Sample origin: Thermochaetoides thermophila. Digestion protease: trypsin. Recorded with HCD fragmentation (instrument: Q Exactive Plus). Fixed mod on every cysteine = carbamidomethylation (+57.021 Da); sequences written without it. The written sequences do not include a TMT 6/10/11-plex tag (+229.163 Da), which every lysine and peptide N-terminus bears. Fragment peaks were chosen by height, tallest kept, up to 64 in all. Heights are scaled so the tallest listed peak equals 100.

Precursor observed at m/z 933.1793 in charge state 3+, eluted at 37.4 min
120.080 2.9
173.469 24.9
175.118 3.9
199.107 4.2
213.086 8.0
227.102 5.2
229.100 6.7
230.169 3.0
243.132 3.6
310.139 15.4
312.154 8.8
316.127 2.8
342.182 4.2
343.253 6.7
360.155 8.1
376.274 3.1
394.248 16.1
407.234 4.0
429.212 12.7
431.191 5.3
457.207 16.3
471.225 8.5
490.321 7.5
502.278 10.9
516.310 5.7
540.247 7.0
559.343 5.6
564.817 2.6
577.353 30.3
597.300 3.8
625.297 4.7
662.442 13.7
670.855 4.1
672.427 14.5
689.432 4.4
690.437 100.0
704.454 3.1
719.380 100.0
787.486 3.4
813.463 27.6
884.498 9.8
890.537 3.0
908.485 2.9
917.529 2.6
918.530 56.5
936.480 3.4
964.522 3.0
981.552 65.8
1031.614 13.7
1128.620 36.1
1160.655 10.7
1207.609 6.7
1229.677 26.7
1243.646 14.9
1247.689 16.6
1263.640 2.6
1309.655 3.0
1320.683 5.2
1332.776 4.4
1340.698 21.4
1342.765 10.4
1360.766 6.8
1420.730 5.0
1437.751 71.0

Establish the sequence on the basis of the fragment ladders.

The precursor has m/z 933.1793 and charge 3+, which gives a neutral mass of 2796.516 Da.

y series (read from the C-terminus; start 19.018, water plus a proton):
y1 175.118: +156.100 = R
y? 502.278: +327.160 = residues not identified by this step
y? 813.463: +311.185 = residues not identified by this step
y? 884.498: +71.035 = A
y? 981.552: +97.054 = P
y? 1128.620: +147.068 = F
y? 1243.646: +115.026 = D
y? 1340.698: +97.052 = P
y? 1437.751: +97.053 = P
Gap between the last y ion and the whole peptide (MH+): 1359.77 = residues not identified by this step

Start at 1.007 (a proton) and follow the b series from the N-terminus:
b1 343.253: +342.246 = L/I with the terminal +229.16
b2 490.321: +147.068 = F
b3 577.353: +87.032 = S
b4 690.437: +113.084 = L/I
b5 787.486: +97.049 = P
b6 918.530: +131.044 = M
b7 1031.614: +113.084 = L/I
b8 1160.655: +129.041 = E
b9 1247.689: +87.034 = S
b10 1360.766: +113.077 = L/I

What the steps support is LFSLPMLESLPPDFPA[gap 311.185][gap 327.160]R; they leave the rest open. Mass does not tell L from I, so L stands for either.

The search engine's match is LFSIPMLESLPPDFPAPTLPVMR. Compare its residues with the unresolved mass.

Gap 311.185 -> PTL (311.185)
Gap 327.160 -> PVM (327.162)
Its calculated mass is 2796.516 Da, and the precursor gives 2796.516.

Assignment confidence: confident, 99%
Interpreted peaks:
  690.437 b4
  719.380 y13++
  1437.751 y13
  981.552 y9
  918.530 b6
  1128.620 y10
  577.353 b3
  813.463 y7
  1229.677 b9-H2O
  1340.698 y12
  1247.689 b9
  457.207 internal PPDF
  310.139 internal PPD
  1243.646 y11
  672.427 b4-H2O
  662.442 a4
  1031.614 b7
  429.212 internal SIPM
  502.278 y4
  1160.655 b8
  1342.765 b10-H2O
  884.498 y8
  471.225 internal PMLE
  360.155 internal PDF
  213.086 internal PD
  490.321 b2
  1360.766 b10
  229.100 internal PM
  343.253 b1
  559.343 b3-H2O
  431.191 internal DFPA
  1420.730 y13-NH3
  625.297 internal PPDFPA
  1332.776 a10
  342.182 internal IPM
  199.107 internal PT
  670.855 y12++
  407.234 y7++
  175.118 y1
  243.132 y4-NH3++
  787.486 b5
  230.169 cleaved tag
  890.537 a6
  964.522 y9-NH3
  120.080 imm. F
  564.817 y10++